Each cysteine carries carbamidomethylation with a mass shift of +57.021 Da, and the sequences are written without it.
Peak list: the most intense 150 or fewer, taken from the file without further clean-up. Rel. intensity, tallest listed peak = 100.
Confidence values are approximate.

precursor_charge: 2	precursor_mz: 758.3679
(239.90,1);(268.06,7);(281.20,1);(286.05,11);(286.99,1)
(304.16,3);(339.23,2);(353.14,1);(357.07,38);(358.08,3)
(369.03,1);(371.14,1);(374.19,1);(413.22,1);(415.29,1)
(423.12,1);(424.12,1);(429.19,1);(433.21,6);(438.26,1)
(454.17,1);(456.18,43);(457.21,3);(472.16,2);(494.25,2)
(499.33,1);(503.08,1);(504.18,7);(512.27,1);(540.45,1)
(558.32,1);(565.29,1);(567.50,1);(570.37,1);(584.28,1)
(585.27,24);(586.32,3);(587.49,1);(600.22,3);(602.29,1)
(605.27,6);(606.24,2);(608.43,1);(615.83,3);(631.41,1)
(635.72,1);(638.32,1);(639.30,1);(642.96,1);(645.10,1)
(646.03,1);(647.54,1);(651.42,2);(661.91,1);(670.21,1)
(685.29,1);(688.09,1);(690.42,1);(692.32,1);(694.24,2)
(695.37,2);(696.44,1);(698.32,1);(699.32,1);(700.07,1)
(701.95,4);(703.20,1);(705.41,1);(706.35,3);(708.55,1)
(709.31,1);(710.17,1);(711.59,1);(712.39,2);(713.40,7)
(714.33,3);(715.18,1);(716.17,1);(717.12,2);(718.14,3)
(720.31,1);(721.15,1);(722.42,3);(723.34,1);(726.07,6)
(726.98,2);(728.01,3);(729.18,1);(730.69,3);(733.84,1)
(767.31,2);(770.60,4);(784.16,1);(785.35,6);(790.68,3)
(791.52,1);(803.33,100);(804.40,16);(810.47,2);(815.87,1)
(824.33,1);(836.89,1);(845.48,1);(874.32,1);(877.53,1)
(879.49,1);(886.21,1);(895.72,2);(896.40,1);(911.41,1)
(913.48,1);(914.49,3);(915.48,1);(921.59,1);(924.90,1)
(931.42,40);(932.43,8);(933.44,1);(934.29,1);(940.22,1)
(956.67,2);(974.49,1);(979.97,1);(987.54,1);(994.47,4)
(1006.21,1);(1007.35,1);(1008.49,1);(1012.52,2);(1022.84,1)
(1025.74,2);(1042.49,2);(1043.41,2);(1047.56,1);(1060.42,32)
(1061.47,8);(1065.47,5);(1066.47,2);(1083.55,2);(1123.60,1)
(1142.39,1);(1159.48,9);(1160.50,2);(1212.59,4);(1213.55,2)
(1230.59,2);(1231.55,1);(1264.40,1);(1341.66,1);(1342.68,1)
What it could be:
#1 (ac)-ATAAVEQPTTAEER (confidence 99%)
Mods: acetylation on the N-terminus
Formula: C62H102N18O26
Error: -0.0 ppm
Protein: Flagellum targeting protein kharon1 (TCDM_03483, V5B3K7)
Position in protein: 2-15
Taxon: Trypanosoma cruzi
Measured neutral mass: 1514.721 Da
Fragment ions:
mz,ion
803.33,y7
456.18,b5
931.42,y8
357.07,b4
1060.42,y9
585.27,b6
804.40,y7 isotope
286.05,b3
1159.48,y10
1061.47,y9 isotope
932.43,y8 isotope
504.18,y4
713.40,b7
268.06,b3-18
433.21,y3
785.35,y7-18
605.27,y5
1065.47,b11-18
701.95,y13^2
994.47,b10-18
358.08,b4 isotope
457.21,b5 isotope
304.16,y2
615.83,y11^2
586.32,b6 isotope
714.33,b7 isotope
706.35,y6
651.42,y12^2
1230.59,y11
695.37,b7-18
339.23,b4-18
606.24,y5 isotope
1160.50,y10 isotope
1231.55,y11 isotope

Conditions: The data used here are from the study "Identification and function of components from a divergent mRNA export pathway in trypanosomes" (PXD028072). The sample material stems from Trypanosoma cruzi Dm28c. Sample conditions: strain: Dm28c; genotype: wild type. Proteins were cut into peptides with trypsin. Acquisition was done on LTQ Orbitrap XL ETD. MS2 resolution: low (0.5 m/z tolerance).